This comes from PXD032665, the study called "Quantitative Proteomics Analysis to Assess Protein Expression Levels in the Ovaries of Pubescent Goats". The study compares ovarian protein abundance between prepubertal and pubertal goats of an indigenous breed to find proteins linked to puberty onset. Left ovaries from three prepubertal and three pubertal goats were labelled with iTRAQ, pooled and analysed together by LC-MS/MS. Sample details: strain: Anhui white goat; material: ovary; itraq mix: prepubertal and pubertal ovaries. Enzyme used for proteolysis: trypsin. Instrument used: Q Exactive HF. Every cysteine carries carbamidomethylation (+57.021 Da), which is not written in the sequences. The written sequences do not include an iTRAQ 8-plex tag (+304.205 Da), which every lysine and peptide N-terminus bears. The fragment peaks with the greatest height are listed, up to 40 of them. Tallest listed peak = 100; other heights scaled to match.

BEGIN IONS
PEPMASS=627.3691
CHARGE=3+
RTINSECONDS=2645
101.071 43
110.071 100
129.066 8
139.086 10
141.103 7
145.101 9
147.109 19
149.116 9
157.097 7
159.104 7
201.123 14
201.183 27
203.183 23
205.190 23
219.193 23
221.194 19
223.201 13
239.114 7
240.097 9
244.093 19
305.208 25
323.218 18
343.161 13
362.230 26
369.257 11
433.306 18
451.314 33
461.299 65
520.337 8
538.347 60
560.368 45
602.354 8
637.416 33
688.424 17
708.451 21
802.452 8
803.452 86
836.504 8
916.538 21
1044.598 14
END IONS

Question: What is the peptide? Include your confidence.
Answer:
* GVVQDLQQAVSK | confident, 99%

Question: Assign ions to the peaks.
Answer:
* 803.452 = b5
* 461.299 = b2
* 538.347 = y2
* 560.368 = b3
* 101.071 = imm Q
* 637.416 = y3
* 451.314 = y1
* 362.230 = b1
* 305.208 = tag ion
* 708.451 = y4
* 916.538 = b6
* 244.093 = internal QD
* 433.306 = a2
* 688.424 = b4
* 1044.598 = b7
* 343.161 = internal VQD
* 836.504 = y5
* 520.337 = y2-H2O

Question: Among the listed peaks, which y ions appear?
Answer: y1, y2, y3, y4 and y5.

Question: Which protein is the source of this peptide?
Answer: Elongation factor 1-delta (A0A8C2NQA8), residues 496 to 507 (not unique: other genes encoding it, 7).